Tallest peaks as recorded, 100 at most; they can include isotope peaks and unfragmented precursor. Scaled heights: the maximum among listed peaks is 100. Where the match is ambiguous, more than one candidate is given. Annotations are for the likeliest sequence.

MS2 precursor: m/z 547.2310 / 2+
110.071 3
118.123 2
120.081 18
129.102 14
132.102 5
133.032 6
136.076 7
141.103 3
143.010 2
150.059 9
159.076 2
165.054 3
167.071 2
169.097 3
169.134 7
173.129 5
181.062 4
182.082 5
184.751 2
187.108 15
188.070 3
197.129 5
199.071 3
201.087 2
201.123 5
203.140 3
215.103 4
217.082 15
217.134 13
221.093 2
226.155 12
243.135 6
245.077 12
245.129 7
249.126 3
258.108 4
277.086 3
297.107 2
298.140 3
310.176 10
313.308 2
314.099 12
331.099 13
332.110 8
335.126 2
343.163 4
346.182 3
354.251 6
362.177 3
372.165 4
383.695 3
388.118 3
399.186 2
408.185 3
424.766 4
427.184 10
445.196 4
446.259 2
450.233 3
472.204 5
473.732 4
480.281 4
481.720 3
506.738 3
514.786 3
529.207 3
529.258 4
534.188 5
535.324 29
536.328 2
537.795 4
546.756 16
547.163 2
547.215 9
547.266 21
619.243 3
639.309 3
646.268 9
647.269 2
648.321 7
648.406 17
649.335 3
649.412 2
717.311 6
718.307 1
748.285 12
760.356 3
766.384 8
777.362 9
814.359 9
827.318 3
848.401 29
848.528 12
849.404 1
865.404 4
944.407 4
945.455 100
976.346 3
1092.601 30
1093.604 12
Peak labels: y1 at 150.059; y2 at 249.126; y3 at 346.182; b2 at 215.103; b3 at 343.163; b4 at 472.204; b5 at 619.243; b6 at 748.285; b8 at 944.407; b7-H2O at 827.318; a2 at 187.108
Best candidate: DVQEM(ox)EPVM
P(correct): 90%
Modified residues: oxidation on M5 | Elemental formula: C44H72N10O18S2 | Theoretical neutral mass: 1092.4467 Da | Mass error: +0.6 ppm | Explained intensity: 9% | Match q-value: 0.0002 | Protein match: Aldehyde dehydrogenase family 3 member B1 (ALDH3B1, P43353) | Taxon: Homo sapiens | Order not fixed by the main ion series: D1-V2
Probable second peptide in the scan: FPAESDKDAL (2+, m/z 546.76): y1 at 132.102; y2 at 203.140; b2 at 245.129; y4 at 446.259; b6 at 647.269; y6 at 648.321; y7 at 777.362; y8 at 848.401; y9 at 945.455

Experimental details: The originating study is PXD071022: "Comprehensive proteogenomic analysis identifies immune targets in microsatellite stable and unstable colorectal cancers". Organism(s): Homo sapiens. Recorded for this sample: material: primary tumor tissue (rectum); clinical group: rectum adenocarcinoma; extract: HLA class I peptides (W6/32 immunoprecipitation). Protease digestion: not performed. Instrument for these spectra: Orbitrap Ascend.